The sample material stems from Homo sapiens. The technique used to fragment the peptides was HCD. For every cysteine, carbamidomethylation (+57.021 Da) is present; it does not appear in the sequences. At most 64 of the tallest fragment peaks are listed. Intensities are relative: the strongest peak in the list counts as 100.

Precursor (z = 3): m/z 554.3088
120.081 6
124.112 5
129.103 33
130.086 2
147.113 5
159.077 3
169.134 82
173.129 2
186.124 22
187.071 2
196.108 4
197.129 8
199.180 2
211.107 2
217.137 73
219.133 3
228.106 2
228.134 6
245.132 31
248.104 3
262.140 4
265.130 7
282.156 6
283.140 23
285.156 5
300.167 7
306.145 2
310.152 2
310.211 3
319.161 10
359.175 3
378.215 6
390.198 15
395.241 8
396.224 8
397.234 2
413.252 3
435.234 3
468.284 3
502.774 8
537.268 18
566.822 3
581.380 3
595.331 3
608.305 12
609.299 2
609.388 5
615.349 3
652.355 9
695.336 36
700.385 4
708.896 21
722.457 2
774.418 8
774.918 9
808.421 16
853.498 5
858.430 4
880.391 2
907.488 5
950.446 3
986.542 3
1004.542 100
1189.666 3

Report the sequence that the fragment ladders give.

Taking the precursor at m/z 554.3088 with its charge of 3+, we get a neutral mass of 1659.905 Da.

y ladder as read from the C-terminus, with water plus a proton (19.018) as the base:
y1 147.113: +128.095 = K
y2 262.140: +115.027 = D
y3 319.161: +57.021 = G
y4 390.198: +71.037 = A
y5 537.268: +147.070 = F
y6 608.305: +71.037 = A
y7 695.336: +87.031 = S
y8 808.421: +113.085 = L/I
y9 907.488: +99.067 = V
y10 1004.542: +97.054 = P
y12 1189.666: +185.124 = a gap (could be G + K, in either order)
Delta (MH+ - last y): 471.25 = an unassigned stretch

For the b series, read from the N-terminus and start from a proton (1.007):
b2 245.132: +244.125 = a gap (could be F + P, or L/I + M, in either order)
b 853.498: +608.366 = an unassigned stretch

Joining the ladders at b 245.132 and y 1189.666: 227.12 = a gap (could be A + R, or L/I + N, or Q + V, in either order)

Result: {244.125}{227.12}{185.124}PVLSAFAGDK, incomplete where a mass is shown. L = Leu or Ile.

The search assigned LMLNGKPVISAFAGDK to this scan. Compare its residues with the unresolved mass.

LM accounts for the 244.125 gap (calc. 244.125).
LN accounts for the 227.12 gap (calc. 227.127).
GK accounts for the 185.124 gap (calc. 185.116).
Its calculated mass is 1659.902 Da, and the precursor gives 1659.905.

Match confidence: 99%
Ions assigned: 120.081 -> imm. F; 129.103 -> y1-H2O; 130.086 -> y1-NH3; 147.113 -> y1; 159.077 -> int SA; 169.134 -> int PV-CO; 186.124 -> int GK; 197.129 -> int PV; 217.137 -> a2; 228.134 -> int LN; 245.132 -> b2; 262.140 -> y2; 285.156 -> int LNG; 300.167 -> int NGK; 306.145 -> int SAF; 310.211 -> int PVI; 319.161 -> y3; 359.175 -> int MLN; 390.198 -> y4; 413.252 -> int LNGK; 468.284 -> int PVISA; 502.774 -> y10 2+; 537.268 -> y5; 566.822 -> y11 2+; 595.331 -> y12 2+; 608.305 -> y6; 615.349 -> int PVISAF; 652.355 -> y13 2+; 695.336 -> y7; 708.896 -> y14 2+; 774.418 -> y15 2+; 774.918 -> y15 2+ M+1; 808.421 -> y8; 853.498 -> b8; 907.488 -> y9; 1004.542 -> y10; 1189.666 -> y12